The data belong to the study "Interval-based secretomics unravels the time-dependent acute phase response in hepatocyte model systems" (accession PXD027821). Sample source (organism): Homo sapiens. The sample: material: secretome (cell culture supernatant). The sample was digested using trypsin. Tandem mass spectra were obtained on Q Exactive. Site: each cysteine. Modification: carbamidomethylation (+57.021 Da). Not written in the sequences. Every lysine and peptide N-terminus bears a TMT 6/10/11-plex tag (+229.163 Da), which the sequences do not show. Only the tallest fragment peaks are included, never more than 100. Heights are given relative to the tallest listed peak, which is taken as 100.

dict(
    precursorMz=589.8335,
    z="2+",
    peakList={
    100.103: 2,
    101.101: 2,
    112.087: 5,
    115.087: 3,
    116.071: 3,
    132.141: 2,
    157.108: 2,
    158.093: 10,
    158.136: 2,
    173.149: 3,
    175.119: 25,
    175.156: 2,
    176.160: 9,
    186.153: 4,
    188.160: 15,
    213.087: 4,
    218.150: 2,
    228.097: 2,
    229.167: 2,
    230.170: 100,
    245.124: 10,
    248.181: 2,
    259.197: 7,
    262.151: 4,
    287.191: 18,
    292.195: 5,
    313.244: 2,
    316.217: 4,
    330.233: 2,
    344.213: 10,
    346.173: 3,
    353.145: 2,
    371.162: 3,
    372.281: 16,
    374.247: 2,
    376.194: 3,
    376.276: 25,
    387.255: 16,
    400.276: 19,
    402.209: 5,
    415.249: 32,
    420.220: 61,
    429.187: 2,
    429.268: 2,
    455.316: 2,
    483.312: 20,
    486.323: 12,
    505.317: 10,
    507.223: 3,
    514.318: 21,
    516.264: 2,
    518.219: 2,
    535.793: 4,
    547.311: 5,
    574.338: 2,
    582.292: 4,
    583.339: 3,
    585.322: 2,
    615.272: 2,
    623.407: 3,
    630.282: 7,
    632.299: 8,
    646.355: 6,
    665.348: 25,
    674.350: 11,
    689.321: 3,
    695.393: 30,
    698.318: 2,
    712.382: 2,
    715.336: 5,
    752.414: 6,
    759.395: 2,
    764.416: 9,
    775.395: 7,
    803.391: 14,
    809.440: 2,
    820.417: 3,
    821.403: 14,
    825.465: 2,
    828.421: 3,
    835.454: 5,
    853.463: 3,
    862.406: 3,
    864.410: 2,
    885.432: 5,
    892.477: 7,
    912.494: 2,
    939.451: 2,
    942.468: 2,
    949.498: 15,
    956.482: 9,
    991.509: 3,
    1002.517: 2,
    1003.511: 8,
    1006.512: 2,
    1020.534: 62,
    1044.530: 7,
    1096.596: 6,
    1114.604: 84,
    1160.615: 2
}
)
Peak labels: 376.276 = y1 +K | 505.317 = y2 +E | 665.348 = y3 +C | 764.416 = y4 +V | 835.454 = y5 +A | 892.477 = y6 +G | 287.191 = b1 +G | 344.213 = b2 +G | 415.249 = b3 +A | 514.318 = b4 +V | 674.350 = b5 +C | 803.391 = b6 +E | 259.197 = a1 | 316.217 = a2 | 387.255 = a3 | 486.323 = a4 | 646.355 = a5 | 775.395 = a6 | 230.170 = cleaved tag
Likeliest peptide: GGAVCEK
How sure: very strong
Elemental formula: C44[13C]8H89N11[15N]2O15S; Calculated monoisotopic mass: 1177.6531 Da; Precursor error: -0.5 ppm; Explained intensity: 36%; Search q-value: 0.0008; Species: Homo sapiens; Order not shown by the fragments: none